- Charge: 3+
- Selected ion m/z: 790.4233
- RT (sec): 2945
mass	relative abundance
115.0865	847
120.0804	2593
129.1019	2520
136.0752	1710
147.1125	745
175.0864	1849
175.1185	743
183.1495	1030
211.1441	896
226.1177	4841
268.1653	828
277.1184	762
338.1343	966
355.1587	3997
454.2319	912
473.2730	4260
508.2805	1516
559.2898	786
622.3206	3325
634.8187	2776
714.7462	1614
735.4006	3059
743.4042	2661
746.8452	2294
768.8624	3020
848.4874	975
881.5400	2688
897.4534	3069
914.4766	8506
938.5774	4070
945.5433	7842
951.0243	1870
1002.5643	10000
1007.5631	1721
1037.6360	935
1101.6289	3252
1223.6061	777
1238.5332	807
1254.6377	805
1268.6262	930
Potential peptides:
1. KMLGEALGNPQEVGPLLNTM[Oxidation]IK (prob. 99%)
Molecular formula: C103H177N27O32S2
Theoretical neutral mass: 2368.2494 Da
Precursor mass error: -0.6 ppm
Stretches of unproven order: K1-E5, A6-L7, G8-N9, P10-E12, T19-I21
Matched peaks: y1-H2O (129.1019), y1 (147.1125), internal PL-CO (183.1495), internal PL (211.1441), internal PQ (226.1177), internal GPL (268.1653), internal PQE (355.1587), internal PQEV (454.2319), y8++ (473.2730), y4 (508.2805), b5 (559.2898), y5 (622.3206), b12++ (634.8187), y6 (735.4006), b7 (743.4042), y7 (848.4874), y8-CH4SO (881.5400), b9-NH3 (897.4534), b9 (914.4766), y8 (945.5433), y9 (1002.5643), y10-CH4SO (1037.6360), y10 (1101.6289), b12 (1268.6262)

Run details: Taxonomy: Homo sapiens. The fragmentation method was HCD.